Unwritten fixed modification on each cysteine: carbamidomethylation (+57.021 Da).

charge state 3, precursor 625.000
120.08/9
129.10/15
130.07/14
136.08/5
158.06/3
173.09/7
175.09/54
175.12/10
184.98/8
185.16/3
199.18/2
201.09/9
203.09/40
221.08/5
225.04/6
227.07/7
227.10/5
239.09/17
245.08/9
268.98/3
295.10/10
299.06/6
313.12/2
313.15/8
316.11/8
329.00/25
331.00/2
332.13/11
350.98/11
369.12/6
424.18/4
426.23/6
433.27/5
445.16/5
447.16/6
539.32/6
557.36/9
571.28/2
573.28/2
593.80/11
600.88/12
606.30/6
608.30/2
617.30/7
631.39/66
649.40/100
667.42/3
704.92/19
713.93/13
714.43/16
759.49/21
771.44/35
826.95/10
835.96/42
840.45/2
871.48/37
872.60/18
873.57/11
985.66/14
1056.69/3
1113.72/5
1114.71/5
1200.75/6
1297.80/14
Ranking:
1) MAEDEPSGALLKPLVFR (firm)
Molecular formula: C84H137N21O25S | Bond coverage: 12 of 16 | Taxon: Homo sapiens | Measured neutral mass: 1871.978 Da | Residues the ladder does not order: P13-F16
Peaks accounted for: 649.40 [y12^2], 631.39 [y5], 175.09 [a2], 835.96 [y15^2], 203.09 [b2], 871.48 [y16^2], 771.44 [y14^2], 759.49 [y6], 704.92 [y13-H2O^2], 714.43 [y13^2 M+1], 985.66 [y8], 1297.80 [y12], 713.93 [y13^2], 600.88 [y11^2], 332.13 [b3], 826.95 [y15-H2O^2], 175.12 [y1], 201.09 [int AE], 120.08 [imm(F)], 557.36 [y10^2], 245.08 [int ED], 313.15 [int PSGA], 316.11 [int AED], 227.07 [int ED-H2O], 173.09 [int AE-CO], 1200.75 [y11], 426.23 [int PSGAL], 447.16 [b4], 539.32 [int PSGALL], 1113.72 [y10], 445.16 [int AEDE], 227.10 [int EP], 1056.69 [y9]

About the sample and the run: Derived from Homo sapiens. Spectra were acquired by HCD fragmentation.